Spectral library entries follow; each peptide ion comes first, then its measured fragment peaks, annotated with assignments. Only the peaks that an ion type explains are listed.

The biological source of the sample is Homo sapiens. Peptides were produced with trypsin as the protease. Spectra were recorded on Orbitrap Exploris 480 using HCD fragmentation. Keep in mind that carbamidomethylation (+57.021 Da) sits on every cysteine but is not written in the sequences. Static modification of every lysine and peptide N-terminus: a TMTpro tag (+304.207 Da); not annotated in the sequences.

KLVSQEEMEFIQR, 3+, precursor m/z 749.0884
112.087	12	imm R-NH3
120.081	36	imm F
158.092	11	y1-NH3
175.119	100	y1
216.098	8	int. SQ
261.090	10	int. EM
286.151	24	y2-NH3
303.177	18	y2
305.214	32	tag ion
369.262	40	b1(2+)
408.159	8	int. MEF
416.261	14	y3
425.803	47	b2(2+)
475.338	35	b3(2+)
518.854	14	b4(2+)
563.330	64	y4
582.882	16	b5(2+)
647.404	22	b6(2+)
692.373	17	y5
711.925	58	b7(2+)
777.446	20	b8(2+)
823.412	44	y6
841.967	35	b9(2+)
952.455	39	y7
1081.498	25	y8
1192.532	11	y9-NH3
1209.554	15	y9
1210.560	15	y9 M+1
1296.588	84	y10
1395.657	38	y11
1508.741	44	y12
P(correct): 99%

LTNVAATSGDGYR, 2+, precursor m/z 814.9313
112.087	4	imm R-NH3
136.076	12	imm Y
158.092	8	y1-NH3
175.119	27	y1
305.214	31	tag ion
315.166	3	int. TNV
321.155	3	y2-NH3
378.177	5	y3-NH3
390.303	13	a1
395.203	100	y3
418.298	20	b1
493.203	3	y4-NH3
519.346	6	b2
567.251	4	y5
633.389	16	b3
654.284	4	y6
704.462	5	a4
732.457	12	b4
755.331	5	y7
803.495	11	b5
826.368	7	y8
874.531	7	b6
897.405	12	y9
996.474	5	y10
1093.492	4	y11-NH3
1110.518	7	y11
1211.565	18	y12
1234.663	3	b10
P(correct): 99%

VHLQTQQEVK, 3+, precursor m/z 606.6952
110.071	57	imm H
271.174	51	b2(2+)
305.214	53	tag ion
327.716	15	b3(2+)
376.288	25	a1
391.746	28	b4(2+)
404.283	79	b1
433.264	28	b5-H2O(2+)
442.270	9	b5(2+)
451.320	100	y1
506.298	6	b6(2+)
513.346	16	a2
541.342	81	b2
550.388	30	y2
626.431	10	a3
654.425	27	b3
679.430	20	y3
782.484	10	b4
790.464	10	y4-NH3
807.489	33	y4
P(correct): 99%

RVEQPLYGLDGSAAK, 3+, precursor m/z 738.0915
136.076	51	imm Y
183.149	12	int. PL-CO
211.144	12	int. PL
305.215	46	tag ion
345.217	26	b3(2+)
409.246	35	b4(2+)
449.259	10	b5-NH3(2+)
451.320	100	y1
457.772	54	b5(2+)
514.315	72	b6(2+)
522.357	60	y2
593.394	32	y3
595.846	21	b7(2+)
624.357	43	b8(2+)
672.400	16	b3-NH3
680.428	15	y4
680.899	10	b9(2+)
689.426	29	b3
766.924	10	b11(2+)
767.425	11	b11(2+) M+1
800.459	30	b4-NH3
817.486	29	b4
852.473	31	y6
999.628	32	a6
1010.596	9	b6-NH3
1022.582	16	y8
1027.624	25	b6
1162.690	17	a7
1190.686	9	b7
1247.710	19	b8
1475.819	15	b10
P(correct): 99%